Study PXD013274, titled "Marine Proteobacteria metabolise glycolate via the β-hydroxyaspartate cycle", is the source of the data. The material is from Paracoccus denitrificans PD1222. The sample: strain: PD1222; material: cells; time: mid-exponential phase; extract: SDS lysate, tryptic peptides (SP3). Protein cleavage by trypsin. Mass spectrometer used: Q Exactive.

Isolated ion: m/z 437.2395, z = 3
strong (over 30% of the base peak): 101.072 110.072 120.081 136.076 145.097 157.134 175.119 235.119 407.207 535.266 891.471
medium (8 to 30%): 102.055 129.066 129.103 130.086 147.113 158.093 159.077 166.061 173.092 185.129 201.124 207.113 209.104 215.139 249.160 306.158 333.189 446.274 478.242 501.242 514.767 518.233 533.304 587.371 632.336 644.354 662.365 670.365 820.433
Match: LAPHATALQTMR
Estimated confidence: near certain
Runners-up: none close
Modifications: none; Elemental formula: C56H96N18O16S; Calculated monoisotopic mass: 1308.6972 Da; Share of listed intensity explained: 57%; Bond coverage: 9 of 11; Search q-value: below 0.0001; Stretches of unproven order: L1-A2, T6-A7
Peak labels:
101.072 → Imm-Q
110.072 → Imm-H
157.134 → a2
158.093 → y1-NH3
175.119 → y1
185.129 → b2
209.104 → internal HA
235.119 → internal PH
306.158 → y2
407.207 → y3
478.242 → internal PHATA
514.767 → y9(2+)
518.233 → y4-NH3
535.266 → y4
644.354 → b7-H2O
662.365 → b7
820.433 → y7
891.471 → y8
Probably co-isolated: TAYLSGHDEVHSLSAR [z=4] - b2 173.092, y3 333.189, y4 446.274, y5 533.304, y6 670.365